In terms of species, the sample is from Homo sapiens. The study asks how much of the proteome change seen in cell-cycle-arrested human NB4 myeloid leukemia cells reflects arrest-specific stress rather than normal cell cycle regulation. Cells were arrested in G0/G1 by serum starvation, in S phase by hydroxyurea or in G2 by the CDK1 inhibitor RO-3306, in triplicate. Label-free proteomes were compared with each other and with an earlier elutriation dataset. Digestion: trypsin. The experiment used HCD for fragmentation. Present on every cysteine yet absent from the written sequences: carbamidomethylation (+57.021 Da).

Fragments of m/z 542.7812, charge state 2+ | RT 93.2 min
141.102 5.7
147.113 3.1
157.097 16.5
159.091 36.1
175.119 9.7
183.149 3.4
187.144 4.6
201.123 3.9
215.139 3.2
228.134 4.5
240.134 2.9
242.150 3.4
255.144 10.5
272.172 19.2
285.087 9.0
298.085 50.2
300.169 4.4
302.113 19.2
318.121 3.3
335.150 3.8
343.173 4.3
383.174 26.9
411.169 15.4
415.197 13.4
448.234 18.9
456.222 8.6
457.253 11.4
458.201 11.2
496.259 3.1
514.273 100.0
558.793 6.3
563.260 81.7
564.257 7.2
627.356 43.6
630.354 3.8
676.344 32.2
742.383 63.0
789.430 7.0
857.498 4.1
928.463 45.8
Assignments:
175.119	y1 +R
272.172	y2 +P
457.253	y4 +GQ
514.273	y5 +G
627.356	y6 +I
742.383	y7 +D
928.463	y8 +W
157.097	b1 +(carb)-L
343.173	b2 +W
458.201	b3 +D
255.144	y2-NH3
456.222	y8-NH3²⁺
228.134	int. IGG
302.113	int. WD
415.197	int. WDI
159.091	imm(W)
Candidates:
#1 (carb)-LWDIGGQPR (moderate, 80%)
#2 (carb)-IWDIGGQPR (very weak, 15%)
I/L variants: identical fragment masses.